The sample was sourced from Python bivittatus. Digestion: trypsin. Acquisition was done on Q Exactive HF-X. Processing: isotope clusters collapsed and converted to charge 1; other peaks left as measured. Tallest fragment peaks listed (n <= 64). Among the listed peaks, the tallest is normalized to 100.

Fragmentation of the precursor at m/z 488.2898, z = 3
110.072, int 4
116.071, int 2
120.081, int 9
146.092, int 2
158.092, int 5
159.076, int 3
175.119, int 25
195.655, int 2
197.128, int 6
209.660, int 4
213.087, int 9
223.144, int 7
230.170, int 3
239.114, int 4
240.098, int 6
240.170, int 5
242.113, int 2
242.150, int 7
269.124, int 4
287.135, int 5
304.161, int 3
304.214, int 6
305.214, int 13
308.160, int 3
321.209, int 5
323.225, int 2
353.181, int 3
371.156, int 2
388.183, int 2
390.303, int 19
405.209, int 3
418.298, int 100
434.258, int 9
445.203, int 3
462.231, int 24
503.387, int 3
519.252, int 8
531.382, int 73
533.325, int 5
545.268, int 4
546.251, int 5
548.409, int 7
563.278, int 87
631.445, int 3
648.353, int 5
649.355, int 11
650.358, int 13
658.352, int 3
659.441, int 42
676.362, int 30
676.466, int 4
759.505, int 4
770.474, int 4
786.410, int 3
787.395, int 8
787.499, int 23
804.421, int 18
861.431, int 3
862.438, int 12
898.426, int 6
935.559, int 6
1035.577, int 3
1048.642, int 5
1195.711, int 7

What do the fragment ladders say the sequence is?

In neutral form, the 3+ precursor at m/z 488.2898 has a mass of 1461.848 Da.

y-ion ladder, read starting at the C-terminus, from H2O plus a proton (19.018):
y1 175.119: +156.101 = R
y2 304.161: +129.042 = E
y3 405.209: +101.048 = T
y4 462.231: +57.022 = G
y5 563.278: +101.047 = T
y6 676.362: +113.084 = L/I
y7 804.421: +128.059 = Q
MH+ exceeds the last y ion by 658.43, corresponding to a gap of unknown composition

b-ion series, N-terminus onward, starting at 1.007 (a proton):
b1 418.298: +417.291 = L/I with the terminal +304.21
b2 531.382: +113.084 = L/I
b3 659.441: +128.059 = Q
b4 787.499: +128.058 = Q

Matched to (tmtpro)-ILQQITGTER, 1461.848 Da calc. The masses do not tell L from I, so that choice is not read from the ladders.

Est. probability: 0.99
Peaks accounted for: b1 = 418.298, y5 = 563.278, b2 = 531.382, b3 = 659.441, y6 = 676.362, y1 = 175.119, y4 = 462.231, b4 = 787.499, a1 = 390.303, y7 = 804.421, intact tag = 305.214, y7-17 = 787.395, int LQ = 242.150, y5-17 = 546.251, y1-17 = 158.092, y2-17 = 287.135, a4 = 759.505, y5-18 = 545.268, b4-17 = 770.474, y4-17 = 445.203, y3 = 405.209, int TG = 159.076, a3 = 631.445, y7-18 = 786.410, a2 = 503.387, y6-18 = 658.352, y2 = 304.161, y3-17 = 388.183